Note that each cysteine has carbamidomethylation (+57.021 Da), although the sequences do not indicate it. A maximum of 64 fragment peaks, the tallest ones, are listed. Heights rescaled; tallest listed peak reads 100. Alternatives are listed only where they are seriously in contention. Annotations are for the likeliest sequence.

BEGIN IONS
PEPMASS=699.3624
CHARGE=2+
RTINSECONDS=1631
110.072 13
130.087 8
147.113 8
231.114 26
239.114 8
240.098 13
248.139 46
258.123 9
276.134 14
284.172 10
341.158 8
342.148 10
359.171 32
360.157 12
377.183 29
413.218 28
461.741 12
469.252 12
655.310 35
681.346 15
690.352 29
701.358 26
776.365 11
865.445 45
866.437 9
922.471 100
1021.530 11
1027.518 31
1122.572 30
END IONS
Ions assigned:
* 922.471 = y10+
* 248.139 = a2+
* 865.445 = y9+
* 655.310 = y7+
* 359.171 = b3-H2O+
* 1122.572 = y12+
* 377.183 = b3+
* 690.352 = p-H2O++
* 276.134 = b2+
* 110.072 = imm H
* 360.157 = b3-NH3+
* 461.741 = y10++
* 469.252 = y5+
* 1021.530 = y11+
* 284.172 = y2+
* 258.123 = b2-H2O+
* 147.113 = y1+
* 130.087 = y1-NH3+
Peptide candidates:
* QFTVGPLGEGGAHK (confidence 99%)
Elemental formula: C62H96N18O19
Error: +0.2 ppm
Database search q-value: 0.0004
Observed mass: 1396.710 Da
Cleavage: one end was not made by the enzyme
Stretches of unproven order: Q1-F2, P6-L7, G8-E9, G10-A12

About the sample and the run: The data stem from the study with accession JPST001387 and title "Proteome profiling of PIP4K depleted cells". The specimen is from Homo sapiens. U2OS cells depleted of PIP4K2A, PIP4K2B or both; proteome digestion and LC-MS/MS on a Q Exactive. Sample conditions: strain: U2OS; material: cells. Proteins were digested with trypsin. The mass spectrometer was Q Exactive.